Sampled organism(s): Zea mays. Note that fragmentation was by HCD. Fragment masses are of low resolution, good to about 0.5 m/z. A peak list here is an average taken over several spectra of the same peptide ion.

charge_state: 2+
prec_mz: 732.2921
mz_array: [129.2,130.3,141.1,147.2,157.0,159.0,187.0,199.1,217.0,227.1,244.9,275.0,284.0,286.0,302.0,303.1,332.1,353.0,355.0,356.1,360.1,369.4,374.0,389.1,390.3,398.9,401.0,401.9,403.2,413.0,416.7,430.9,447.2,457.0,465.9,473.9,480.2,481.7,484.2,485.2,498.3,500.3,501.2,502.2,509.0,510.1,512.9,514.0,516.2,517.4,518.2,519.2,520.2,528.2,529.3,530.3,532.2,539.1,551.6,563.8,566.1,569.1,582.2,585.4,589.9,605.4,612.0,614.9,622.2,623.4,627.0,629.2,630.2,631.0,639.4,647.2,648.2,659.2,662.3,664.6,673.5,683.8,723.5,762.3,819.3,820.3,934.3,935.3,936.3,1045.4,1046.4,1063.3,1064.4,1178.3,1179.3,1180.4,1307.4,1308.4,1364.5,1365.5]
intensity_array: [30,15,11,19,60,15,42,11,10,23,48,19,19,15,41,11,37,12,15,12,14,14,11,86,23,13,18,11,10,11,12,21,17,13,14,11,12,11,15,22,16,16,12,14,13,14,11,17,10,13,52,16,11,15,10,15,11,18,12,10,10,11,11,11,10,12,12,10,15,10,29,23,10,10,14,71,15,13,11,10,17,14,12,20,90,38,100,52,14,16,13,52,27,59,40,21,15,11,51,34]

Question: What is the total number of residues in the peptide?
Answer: 15 amino acid residues.

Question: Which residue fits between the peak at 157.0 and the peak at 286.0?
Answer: The gap amounts to 129.0; the matching residue is glutamate (E) at residue mass 129.0.

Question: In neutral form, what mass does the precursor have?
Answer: 1462.570 Da, found by subtracting 1.00728 from the m/z and multiplying the difference by 2.

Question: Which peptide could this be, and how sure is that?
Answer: VGEDEDGDEEGGGAK (confidence 0.99)

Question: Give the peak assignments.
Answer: {"y1": 147.2, "y3": 275.0, "y4": 332.1, "y5": 389.1, "y6": 518.2, "y7": 647.2, "y8": 762.3, "y9": 819.3, "y10": 934.3, "y11": 1063.3, "y11++": 532.2, "y12": 1178.3, "y13": 1307.4, "y14": 1364.5, "b2": 157.0, "b3": 286.0, "b4": 401.0, "b5": 530.3, "y7-H2O": 629.2, "y11-H2O": 1045.4, "p-H2O++": 723.5, "y5 isotope": 390.3, "y6 isotope": 519.2, "y7 isotope": 648.2, "y9 isotope": 820.3, "y10 isotope": 935.3, "y11 isotope": 1064.4, "y12 isotope": 1179.3, "y13 isotope": 1308.4, "y14 isotope": 1365.5}

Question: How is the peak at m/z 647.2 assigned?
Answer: Ion y7 is the peak at m/z 647.2: the last 7 residues (EEGGGAK), charge 1+.

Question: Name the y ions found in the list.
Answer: y1, y3, y4, y5, y6, y7, y8, y9, y10, y11, y12, y13 and y14.

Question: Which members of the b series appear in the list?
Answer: b2, b3, b4 and b5.

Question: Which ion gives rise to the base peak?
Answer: Peak m/z 934.3 -> y10: the last 10 residues (DGDEEGGGAK), charge 1+.